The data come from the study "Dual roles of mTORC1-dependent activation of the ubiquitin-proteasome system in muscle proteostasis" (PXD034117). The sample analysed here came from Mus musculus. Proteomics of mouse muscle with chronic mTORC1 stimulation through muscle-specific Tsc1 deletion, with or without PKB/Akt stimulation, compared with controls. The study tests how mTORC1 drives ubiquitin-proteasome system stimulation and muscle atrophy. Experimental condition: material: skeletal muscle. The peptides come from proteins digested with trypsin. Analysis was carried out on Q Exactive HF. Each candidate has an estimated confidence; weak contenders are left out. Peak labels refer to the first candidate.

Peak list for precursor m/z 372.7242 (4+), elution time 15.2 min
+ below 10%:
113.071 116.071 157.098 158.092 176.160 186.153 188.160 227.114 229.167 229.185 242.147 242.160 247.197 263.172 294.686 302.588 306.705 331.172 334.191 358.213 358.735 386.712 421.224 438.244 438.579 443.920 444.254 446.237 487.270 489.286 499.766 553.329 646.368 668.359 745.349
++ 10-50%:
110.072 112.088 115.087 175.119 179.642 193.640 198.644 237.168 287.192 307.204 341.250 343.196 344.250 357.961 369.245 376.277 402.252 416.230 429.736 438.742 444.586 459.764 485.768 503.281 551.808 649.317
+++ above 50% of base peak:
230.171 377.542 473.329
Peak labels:
m/z 376.28: y1+ +K[TMT6plex]
m/z 473.33: y2+ +P
m/z 237.17: y2++
m/z 358.74: y4++ +SR
m/z 402.25: y5++ +S
m/z 459.76: y6++ +D
m/z 503.28: y7++ +S
m/z 551.81: y8++ +P
m/z 193.64: b1++ +[TMT6plex]-R
m/z 343.20: b4++ +PSD
m/z 386.71: b5++ +S
m/z 306.71: y3-NH3++
m/z 553.33: b3-NH3+
m/z 668.36: b4-NH3+
m/z 334.19: b4-H2O++
m/z 421.22: b6-H2O++
m/z 499.77: b7-NH3++
m/z 331.17: int. SSR
m/z 112.09: imm. R-NH3
m/z 230.17: tag ion
Top candidate: [TMT6plex]-RPSDSSRPK[TMT6plex]
Match probability: 99%
PTMs: a TMT 6/10/11-plex tag on the N-terminus and a TMT 6/10/11-plex tag on K9
Mass error: +3.7 ppm
Share of listed intensity explained: 47%
Cleavages seen: 7 of 8
Protein's organism: Mus musculus
Order taken from the database: S6-R7